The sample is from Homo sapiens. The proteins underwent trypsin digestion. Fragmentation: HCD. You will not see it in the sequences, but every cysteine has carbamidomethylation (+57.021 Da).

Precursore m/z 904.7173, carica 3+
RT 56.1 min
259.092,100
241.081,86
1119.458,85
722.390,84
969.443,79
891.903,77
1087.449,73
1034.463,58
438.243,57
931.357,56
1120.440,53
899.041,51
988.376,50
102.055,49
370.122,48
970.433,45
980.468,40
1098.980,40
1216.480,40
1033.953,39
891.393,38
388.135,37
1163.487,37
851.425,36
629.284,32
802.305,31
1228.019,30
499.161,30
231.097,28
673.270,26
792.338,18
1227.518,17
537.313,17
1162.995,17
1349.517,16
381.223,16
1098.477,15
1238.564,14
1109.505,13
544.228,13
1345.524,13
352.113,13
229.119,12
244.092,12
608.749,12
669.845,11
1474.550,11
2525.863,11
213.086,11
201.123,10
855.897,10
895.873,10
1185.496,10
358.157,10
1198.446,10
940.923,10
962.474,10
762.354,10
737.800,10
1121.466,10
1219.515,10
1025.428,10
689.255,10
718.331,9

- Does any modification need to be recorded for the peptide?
  No modifications to list.

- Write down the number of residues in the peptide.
  Residues: 24.

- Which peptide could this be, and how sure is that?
  REEEEEEGVEEEEEEEGGAVGPHK
Estimated confidence: 0.99

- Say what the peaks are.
  102.055 [immonium E]; 244.092 [internal-EGG]; 358.157 [internal-VEE]; 370.122 [internal-EEE-H2O]; 381.223 [y_3]; 388.135 [internal-EEE]; 438.243 [y_4]; 537.313 [y_5]; 544.228 [b_4]; 608.749 [b_10++]; 673.270 [b_5]; 722.390 [y_8]; 737.800 [b_12++]; 802.305 [b_13++]; 851.425 [y_9]; 891.393 [y_17++]; 899.041 [p-NH3+++]; 931.357 [b_7]; 962.474 [y_10-H2O]; 980.468 [y_10]; 988.376 [b_8]; 1087.449 [b_9]; 1109.505 [y_11]; 1216.480 [b_10]; 1238.564 [y_12]; 1345.524 [b_11]; 1474.550 [b_12]